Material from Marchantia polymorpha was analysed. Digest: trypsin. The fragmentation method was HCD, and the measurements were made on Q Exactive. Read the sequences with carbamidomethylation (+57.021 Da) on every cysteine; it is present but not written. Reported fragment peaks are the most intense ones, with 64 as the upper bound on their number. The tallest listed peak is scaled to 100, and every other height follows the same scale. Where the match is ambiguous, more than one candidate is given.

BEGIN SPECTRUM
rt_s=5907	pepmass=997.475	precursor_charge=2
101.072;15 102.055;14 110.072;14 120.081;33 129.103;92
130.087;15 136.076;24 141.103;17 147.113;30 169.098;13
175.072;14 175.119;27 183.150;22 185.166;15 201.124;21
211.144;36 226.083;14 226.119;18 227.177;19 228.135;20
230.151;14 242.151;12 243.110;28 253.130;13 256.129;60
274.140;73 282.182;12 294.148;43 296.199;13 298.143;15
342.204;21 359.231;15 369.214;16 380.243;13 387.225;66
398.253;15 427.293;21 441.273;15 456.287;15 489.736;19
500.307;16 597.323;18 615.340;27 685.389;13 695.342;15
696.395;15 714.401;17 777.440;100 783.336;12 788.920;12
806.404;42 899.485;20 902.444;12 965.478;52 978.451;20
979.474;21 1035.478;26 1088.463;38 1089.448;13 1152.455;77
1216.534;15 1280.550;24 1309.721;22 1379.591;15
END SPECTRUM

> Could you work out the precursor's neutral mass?
Subtract 1.00728 from the m/z and multiply the result by 2: 1992.935 Da.

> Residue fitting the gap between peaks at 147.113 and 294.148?
The two peaks differ by 147.035; this matches methionine (M) with oxidation, residue mass 147.035.

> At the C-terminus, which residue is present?
It is lysine (K).

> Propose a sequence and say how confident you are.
{"SSVLLDVKPWDDETDM[+15.9949]K": 0.99}

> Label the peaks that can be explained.
y1-H2O 129.103; y9 1152.455; b3 274.140; b4 387.225; b3-H2O 256.129; prec-CH4SO++ 965.478; y2 294.148; y9-CH4SO 1088.463; y1 147.113; b6 615.340; y10 1280.550; int LLD 342.204; b6-H2O 597.323; b7 714.401; b5 500.307; b4-H2O 369.214; y1-NH3 130.087; int VLLD 441.273; a4 359.231; b7-H2O 696.395; b2 175.072; imm. E 102.055; y2-CH4SO 230.151